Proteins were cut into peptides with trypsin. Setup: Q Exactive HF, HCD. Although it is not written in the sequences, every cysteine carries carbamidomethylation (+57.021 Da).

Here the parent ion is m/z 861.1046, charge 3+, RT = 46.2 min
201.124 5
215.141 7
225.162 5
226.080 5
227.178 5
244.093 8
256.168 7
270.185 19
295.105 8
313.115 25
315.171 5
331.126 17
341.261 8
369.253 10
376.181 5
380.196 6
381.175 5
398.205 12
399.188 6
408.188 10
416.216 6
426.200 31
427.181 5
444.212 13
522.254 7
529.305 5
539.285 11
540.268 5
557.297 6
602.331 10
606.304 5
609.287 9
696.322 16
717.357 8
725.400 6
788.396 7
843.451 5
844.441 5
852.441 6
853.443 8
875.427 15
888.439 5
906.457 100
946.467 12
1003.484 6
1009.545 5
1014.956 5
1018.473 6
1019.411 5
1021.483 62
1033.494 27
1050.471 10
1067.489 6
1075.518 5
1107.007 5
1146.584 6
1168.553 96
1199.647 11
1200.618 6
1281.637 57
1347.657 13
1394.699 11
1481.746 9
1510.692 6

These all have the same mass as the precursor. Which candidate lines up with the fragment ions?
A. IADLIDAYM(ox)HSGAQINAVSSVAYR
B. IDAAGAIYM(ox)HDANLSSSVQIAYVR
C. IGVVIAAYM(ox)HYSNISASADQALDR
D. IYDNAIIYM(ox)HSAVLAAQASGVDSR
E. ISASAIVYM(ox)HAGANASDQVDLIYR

C, i.e. IGVVIAAYM(ox)HYSNISASADQALDR. b and y ions that find a matching peak: 1 for A, 0 for B, 13 for C, 1 for D and 1 for E.

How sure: 0.95
Interpreted peaks: 602.33 -> y5, 717.36 -> y6, 788.40 -> y7, 875.43 -> y8, 946.47 -> y9, 1033.49 -> y10, 1146.58 -> y11, 1347.66 -> y13, 1014.96 -> y18(2+), 1050.47 -> y19(2+), 1107.01 -> y20(2+), 270.19 -> b3, 369.25 -> b4, 888.44 -> b17-18(2+)